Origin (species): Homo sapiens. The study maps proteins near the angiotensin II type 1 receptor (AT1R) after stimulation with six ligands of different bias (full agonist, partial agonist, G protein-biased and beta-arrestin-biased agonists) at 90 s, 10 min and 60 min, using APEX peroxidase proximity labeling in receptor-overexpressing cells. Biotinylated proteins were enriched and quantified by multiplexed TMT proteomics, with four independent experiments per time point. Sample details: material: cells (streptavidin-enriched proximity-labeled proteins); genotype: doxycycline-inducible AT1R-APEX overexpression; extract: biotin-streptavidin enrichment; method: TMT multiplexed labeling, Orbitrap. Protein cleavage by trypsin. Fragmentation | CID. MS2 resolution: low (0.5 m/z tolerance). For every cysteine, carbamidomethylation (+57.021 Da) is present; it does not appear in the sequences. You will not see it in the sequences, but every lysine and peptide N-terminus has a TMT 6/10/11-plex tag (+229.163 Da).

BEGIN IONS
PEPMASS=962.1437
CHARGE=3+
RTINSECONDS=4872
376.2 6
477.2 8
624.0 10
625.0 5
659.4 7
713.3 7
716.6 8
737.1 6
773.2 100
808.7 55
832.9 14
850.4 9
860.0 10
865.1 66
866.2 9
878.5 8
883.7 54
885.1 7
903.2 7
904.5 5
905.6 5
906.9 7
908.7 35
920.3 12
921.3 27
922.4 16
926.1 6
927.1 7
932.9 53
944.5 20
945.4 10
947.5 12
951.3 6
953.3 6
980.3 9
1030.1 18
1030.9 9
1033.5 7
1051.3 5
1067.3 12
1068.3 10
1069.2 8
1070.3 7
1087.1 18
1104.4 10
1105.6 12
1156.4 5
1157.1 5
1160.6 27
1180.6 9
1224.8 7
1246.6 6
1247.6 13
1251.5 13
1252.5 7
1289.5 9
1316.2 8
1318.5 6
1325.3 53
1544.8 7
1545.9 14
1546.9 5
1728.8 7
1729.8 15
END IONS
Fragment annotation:
  713.3 y6
  1156.4 y10
  850.4 b5
  921.3 b6 +A
  1246.6 b9 +PDI
  624.0 b9++
  1544.8 b12 +ANI
  773.2 b12++
  808.7 b13++ +A
  1728.8 b14 +I
  865.1 b14++
  908.7 b15++ +S
  1030.1 b17++ +NE
  1160.6 b19++ +LF
  1224.8 b20++ +E
  1289.5 b21++ +E
  1251.5 y11-H2O
  904.5 b6-NH3
  1105.6 a8
  922.4 b6 13C
  1252.5 y11-H2O 13C
Sequences that fit:
* LDNYDAPDIANIAISNELFEEAFA - 90%
Modifications: only the fixed ones; Calculated monoisotopic mass: 2883.4017 Da; Cleavages seen: 12 of 23; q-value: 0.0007; Source protein: Clathrin heavy chain 1 (CLTC, Q00610); Termini: one end was not made by the enzyme; Stretches of unproven order: L1-D5, P7-I9, A10-I12, N16-E17, A22-A24